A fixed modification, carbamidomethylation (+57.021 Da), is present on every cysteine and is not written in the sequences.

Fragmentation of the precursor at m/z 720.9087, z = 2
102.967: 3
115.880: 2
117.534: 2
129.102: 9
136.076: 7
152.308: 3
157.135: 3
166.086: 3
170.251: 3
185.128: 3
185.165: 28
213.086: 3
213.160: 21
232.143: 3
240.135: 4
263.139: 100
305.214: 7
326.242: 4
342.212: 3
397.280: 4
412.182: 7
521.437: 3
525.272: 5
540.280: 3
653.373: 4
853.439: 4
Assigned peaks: 157.135 -> int LA-CO | 166.086 -> y1 | 185.128 -> int LA | 185.165 -> a2 | 213.086 -> int PD | 213.160 -> b2 | 263.139 -> y2 | 326.242 -> b3 | 397.280 -> b4 | 412.182 -> int PDAQ
Top hit: VILAEKPDAQLPF
Est. probability: 0.90
Chemical formula: C68H109N15O19 | Theoretical neutral mass: 1439.8024 Da | Mass error: +0.3 ppm | Bond coverage: 5 of 12 | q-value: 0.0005 | Protein's organism: Cupriavidus necator

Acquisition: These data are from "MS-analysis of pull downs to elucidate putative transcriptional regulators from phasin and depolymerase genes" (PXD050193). The biological source of the sample is Cupriavidus necator H16. Recorded for this sample: strain: Re2058/pCB113 (derived from H16); material: promoter pull-down eluate from crude protein extract; medium: mineral salts medium with canola oil and urea; treatment: promoter DNA pull-down. Cleaved with trypsin. Source instrument: Q Exactive HF. Charge deconvolution was applied to those fragments whose charge was readable.